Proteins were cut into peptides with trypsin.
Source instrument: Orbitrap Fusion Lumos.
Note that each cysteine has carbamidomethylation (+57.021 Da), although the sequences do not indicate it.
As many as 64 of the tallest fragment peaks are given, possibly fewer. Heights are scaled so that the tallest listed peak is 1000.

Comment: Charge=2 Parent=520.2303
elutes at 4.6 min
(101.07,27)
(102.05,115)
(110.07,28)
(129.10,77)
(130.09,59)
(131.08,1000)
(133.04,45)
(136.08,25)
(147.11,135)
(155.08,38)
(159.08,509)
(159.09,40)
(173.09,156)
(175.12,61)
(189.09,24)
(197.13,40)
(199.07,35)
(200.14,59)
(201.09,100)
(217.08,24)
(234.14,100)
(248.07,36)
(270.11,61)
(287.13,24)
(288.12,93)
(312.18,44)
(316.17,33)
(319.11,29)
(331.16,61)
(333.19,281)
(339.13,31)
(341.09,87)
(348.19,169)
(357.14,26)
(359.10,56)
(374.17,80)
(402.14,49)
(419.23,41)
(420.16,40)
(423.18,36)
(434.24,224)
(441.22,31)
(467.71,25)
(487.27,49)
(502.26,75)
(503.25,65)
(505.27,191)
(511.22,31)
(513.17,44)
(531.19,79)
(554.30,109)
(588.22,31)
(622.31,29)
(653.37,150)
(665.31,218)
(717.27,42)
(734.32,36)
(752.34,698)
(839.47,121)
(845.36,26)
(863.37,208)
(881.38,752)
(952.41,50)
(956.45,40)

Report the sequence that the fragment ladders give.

The precursor appears at m/z 520.2303 with charge 2+; its neutral mass is 1038.446 Da.

Take water plus a proton (19.018) as the start and read the y series from the C-terminus:
y1 147.11: +128.09 = K
y2 333.19: +186.08 = W
y3 434.24: +101.05 = T
y4 505.27: +71.03 = A
y5 665.31: +160.04 = C(+57.02)
y6 752.34: +87.03 = S
y7 881.38: +129.04 = E
y8 952.41: +71.03 = A
MH+ exceeds the last y ion by 87.04, corresponding to S

b fragments, read from the N-terminus, starting with one proton (1.007):
b2 159.08: +158.07 = possibly A + S, or G + T (order not shown)
b3 288.12: +129.04 = E

Answer: the peptide is SAESCATWK, with calculated mass 1038.444 Da.

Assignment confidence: 99%
Interpreted peaks:
  102.05 E immonium
  129.10 y1-H2O
  130.09 y1-NH3
  131.08 a2
  133.04 C(cam) immonium
  147.11 y1
  155.08 int. AT-H2O
  159.08 b2
  159.09 W immonium
  173.09 int. AT
  189.09 int. ES-CO
  199.07 int. ES-H2O
  201.09 int. AE
  217.08 int. ES
  248.07 int. SC
  270.11 b3-H2O
  288.12 b3
  316.17 y2-NH3
  319.11 int. SCA
  333.19 y2
  357.14 b4-H2O
  420.16 int. SCAT
  434.24 y3
  467.71 y8-H2O 2+
  487.27 y4-H2O
  505.27 y4
  511.22 parent-H2O 2+
  665.31 y5
  734.32 y6-H2O
  752.34 y6
  863.37 y7-H2O
  881.38 y7
  952.41 y8